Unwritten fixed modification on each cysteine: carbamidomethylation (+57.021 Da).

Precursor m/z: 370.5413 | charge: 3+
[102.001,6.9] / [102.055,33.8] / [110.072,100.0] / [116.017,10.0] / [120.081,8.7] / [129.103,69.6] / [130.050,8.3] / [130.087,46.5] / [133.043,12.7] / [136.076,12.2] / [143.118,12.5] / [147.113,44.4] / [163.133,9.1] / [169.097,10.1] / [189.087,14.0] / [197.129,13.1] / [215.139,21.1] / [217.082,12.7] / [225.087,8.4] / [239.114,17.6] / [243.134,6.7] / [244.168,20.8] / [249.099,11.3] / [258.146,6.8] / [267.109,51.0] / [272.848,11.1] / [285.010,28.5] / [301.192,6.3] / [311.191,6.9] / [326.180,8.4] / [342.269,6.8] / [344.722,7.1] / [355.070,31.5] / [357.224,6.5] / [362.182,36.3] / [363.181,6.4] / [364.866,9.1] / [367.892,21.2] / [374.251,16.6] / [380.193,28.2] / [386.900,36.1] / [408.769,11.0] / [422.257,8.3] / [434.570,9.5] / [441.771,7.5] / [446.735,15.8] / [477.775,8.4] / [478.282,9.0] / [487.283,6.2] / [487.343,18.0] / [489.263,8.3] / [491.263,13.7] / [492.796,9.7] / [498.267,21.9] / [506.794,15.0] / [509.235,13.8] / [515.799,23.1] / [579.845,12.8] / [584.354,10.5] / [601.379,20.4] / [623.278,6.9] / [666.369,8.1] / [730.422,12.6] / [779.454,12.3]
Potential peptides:
* HELENLRAK | high
Precursor error: +2.8 ppm; Cleavages seen: 7 of 8; Neutral mass: 1108.602 Da
Peaks accounted for:
  102.055 imm(E)
  110.072 imm(H)
  129.103 y1-H2O
  130.087 y1-NH3
  147.113 y1
  215.139 internal EL-CO
  239.114 a2
  243.134 internal EL
  249.099 b2-H2O
  267.109 b2
  301.192 y5²⁺
  357.224 y3-NH3
  362.182 b3-H2O
  364.866 parent-NH3³⁺
  374.251 y3
  380.193 b3
  422.257 y7²⁺
  446.735 b7²⁺
  477.775 y8-H2O²⁺
  509.235 b4
  584.354 y5-NH3
  601.379 y5
  623.278 b5
  730.422 y6

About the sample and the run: The sample analysed here came from Homo sapiens. Conditions of this sample: material: colorectal tissue, microdissected cells (FFPE); clinical group: adenoma. The peptides result from digestion with trypsin. The method of fragmentation was HCD.